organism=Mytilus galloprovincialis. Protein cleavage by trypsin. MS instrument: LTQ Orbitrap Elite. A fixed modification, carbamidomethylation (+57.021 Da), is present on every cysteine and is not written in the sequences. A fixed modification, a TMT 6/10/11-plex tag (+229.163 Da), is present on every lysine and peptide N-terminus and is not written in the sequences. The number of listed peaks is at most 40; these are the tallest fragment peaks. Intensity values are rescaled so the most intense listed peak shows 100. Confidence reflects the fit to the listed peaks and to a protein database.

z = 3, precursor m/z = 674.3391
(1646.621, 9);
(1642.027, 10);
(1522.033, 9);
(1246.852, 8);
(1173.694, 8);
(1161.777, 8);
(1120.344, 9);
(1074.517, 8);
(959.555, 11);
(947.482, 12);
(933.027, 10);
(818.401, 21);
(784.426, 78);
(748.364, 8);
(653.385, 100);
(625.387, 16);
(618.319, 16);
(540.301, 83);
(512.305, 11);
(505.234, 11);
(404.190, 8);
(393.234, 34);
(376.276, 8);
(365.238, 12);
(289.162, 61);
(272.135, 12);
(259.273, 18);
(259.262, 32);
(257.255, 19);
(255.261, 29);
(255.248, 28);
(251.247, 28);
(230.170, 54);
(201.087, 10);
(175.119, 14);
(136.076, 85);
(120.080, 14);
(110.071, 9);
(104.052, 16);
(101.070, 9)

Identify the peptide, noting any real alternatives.
YFLMYQQAELTDNR
Probability: 99%

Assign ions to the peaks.
101.070	immonium Q
104.052	immonium M
120.080	immonium F
136.076	immonium Y
175.119	y(1)+
201.087	internal AE
230.170	tag ion
272.135	y(2)-NH3+
289.162	y(2)+
365.238	a(1)+
393.234	b(1)+
404.190	y(3)+
505.234	y(4)+
512.305	a(2)+
540.301	b(2)+
618.319	y(5)+
625.387	a(3)+
653.385	b(3)+
784.426	b(4)+
818.401	y(7)+
947.482	b(5)+
1074.517	y(9)+

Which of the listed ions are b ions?
b1, b2, b3, b4 and b5.

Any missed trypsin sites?
There are none.

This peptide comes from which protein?
Microsomal prostaglandin-E synthase 2 (MGAL_10B086983, A0A8B6HCU7), residues 215 to 228; the same sequence is also encoded elsewhere (other genes: 1).